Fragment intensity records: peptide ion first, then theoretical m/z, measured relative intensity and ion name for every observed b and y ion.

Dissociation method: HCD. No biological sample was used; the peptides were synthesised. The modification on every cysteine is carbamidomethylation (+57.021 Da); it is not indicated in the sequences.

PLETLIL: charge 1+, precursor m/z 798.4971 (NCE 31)
[211.144, 460] <b2>
[340.187, 999] <b3>
[441.234, 809] <b4>
[554.318, 769] <b5>
[667.403, 200] <b6>

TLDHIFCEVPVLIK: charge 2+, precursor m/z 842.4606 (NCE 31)
[147.113, 490] <y1>
[215.139, 70] <b2>
[260.197, 480] <y2>
[330.166, 40] <b3>
[373.281, 410] <y3>
[444.208, 20] <b7^2+>
[467.225, 979] <b4>
[472.349, 40] <y4>
[508.729, 160] <b8^2+>
[558.263, 210] <b9^2+>
[569.402, 969] <y5>
[580.309, 729] <b5>
[606.790, 220] <b10^2+>
[656.324, 60] <b11^2+>
[668.471, 140] <y6>
[677.881, 230] <y11^2+>
[727.377, 260] <b6>
[735.395, 130] <y12^2+>
[797.513, 60] <y7>
[887.408, 120] <b7>
[957.544, 240] <y8>
[1016.451, 470] <b8>
[1104.612, 719] <y9>
[1115.519, 999] <b9>
[1212.572, 40] <b10>
[1217.696, 220] <y10>
[1311.640, 230] <b11>
[1354.755, 20] <y11>
[1424.724, 100] <b12>
[1469.782, 40] <y12>
[1537.808, 20] <b13>

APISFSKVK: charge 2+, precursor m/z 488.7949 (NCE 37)
[147.113, 150] <y1>
[169.097, 559] <b2>
[246.181, 100] <y2>
[282.181, 40] <b3>
[369.213, 30] <b4>
[374.276, 80] <y3>
[453.276, 210] <y8^2+>
[461.308, 160] <y4>
[608.377, 160] <y5>
[695.409, 999] <y6>
[731.409, 10] <b7>
[808.493, 440] <y7>
[905.545, 60] <y8>